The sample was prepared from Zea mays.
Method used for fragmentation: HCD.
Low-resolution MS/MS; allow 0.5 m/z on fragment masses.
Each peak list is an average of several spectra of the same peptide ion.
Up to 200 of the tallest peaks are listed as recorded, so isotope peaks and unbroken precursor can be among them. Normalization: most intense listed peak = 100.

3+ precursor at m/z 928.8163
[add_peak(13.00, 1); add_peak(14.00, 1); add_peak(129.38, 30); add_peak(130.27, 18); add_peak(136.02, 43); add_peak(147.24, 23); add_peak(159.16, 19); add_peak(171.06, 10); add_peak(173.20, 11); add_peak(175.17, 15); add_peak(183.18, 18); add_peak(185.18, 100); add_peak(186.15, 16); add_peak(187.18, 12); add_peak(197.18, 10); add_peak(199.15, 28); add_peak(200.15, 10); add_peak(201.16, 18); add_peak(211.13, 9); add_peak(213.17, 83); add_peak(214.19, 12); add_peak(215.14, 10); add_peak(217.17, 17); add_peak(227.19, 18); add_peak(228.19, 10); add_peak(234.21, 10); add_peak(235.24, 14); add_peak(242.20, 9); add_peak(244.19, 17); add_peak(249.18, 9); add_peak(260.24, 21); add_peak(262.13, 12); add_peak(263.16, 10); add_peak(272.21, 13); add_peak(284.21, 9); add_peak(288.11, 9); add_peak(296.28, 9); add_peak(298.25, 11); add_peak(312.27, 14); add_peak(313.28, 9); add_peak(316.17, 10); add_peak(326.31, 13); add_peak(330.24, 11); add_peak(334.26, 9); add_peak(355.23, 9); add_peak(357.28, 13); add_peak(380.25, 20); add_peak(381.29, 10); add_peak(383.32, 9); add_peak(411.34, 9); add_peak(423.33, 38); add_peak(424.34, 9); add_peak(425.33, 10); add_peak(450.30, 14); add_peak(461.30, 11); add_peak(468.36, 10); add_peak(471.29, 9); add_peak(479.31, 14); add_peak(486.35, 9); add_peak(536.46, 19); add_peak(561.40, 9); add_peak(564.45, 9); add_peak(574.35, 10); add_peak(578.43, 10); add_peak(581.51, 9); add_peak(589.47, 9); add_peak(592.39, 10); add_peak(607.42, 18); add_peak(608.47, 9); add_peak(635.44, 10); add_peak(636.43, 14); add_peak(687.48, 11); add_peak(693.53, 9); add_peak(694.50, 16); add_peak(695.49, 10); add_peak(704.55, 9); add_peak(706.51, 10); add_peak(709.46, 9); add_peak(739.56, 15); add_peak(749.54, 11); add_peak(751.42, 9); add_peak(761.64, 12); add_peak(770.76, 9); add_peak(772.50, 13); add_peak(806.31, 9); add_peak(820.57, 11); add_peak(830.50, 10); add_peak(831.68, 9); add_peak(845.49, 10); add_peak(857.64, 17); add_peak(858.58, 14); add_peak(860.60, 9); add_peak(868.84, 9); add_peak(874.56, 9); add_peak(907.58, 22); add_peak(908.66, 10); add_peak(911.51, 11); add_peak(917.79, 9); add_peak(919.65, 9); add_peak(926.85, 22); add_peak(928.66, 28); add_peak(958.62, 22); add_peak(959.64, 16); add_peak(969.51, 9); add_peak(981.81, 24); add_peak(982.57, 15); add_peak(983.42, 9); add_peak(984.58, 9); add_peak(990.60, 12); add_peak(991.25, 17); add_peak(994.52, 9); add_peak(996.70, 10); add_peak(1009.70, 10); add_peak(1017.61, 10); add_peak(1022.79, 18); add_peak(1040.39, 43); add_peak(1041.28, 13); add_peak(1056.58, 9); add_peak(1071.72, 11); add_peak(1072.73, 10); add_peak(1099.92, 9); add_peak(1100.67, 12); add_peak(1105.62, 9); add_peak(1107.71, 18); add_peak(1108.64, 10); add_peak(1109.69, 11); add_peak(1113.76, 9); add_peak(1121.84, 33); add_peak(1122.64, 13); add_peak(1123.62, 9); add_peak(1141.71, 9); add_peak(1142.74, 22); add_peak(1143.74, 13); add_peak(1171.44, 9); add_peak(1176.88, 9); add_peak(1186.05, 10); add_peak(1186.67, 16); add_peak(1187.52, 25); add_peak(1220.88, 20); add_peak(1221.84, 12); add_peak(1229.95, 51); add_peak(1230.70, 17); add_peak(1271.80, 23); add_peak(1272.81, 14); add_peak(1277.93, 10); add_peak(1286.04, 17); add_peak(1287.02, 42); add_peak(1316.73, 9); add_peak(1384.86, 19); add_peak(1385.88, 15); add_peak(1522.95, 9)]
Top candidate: VLLSEYVQ(deam)DQSHLEALTYSAIYLK (toss-up, 55%); VLLSEYVQDQ(deam)SHLEALTYSAIYLK (toss-up, 45%)
Localization is not certain.
Explained peaks, assuming the first: 136.02 imm. Y, 147.24 y1, 185.18 a2, 213.17 b2, 260.24 y2, 326.31 b3, 423.33 y3, 424.34 y3 isotope, 536.46 y4, 589.47 y5-H2O, 607.42 y5, 608.47 y5 isotope, 687.48 b6-H2O, 694.50 y6, 761.64 y13^2, 857.64 y7 or b15^2, 958.62 y8, 959.64 y8 isotope, 991.25 y17^2, 1040.39 y18^2, 1071.72 y9, 1121.84 y19^2, 1142.74 y10, 1143.74 y10 isotope, 1186.67 y20^2, 1229.95 y21^2, 1271.80 y11, 1272.81 y11 isotope, 1287.02 y22^2, 1384.86 y12, 1385.88 y12 isotope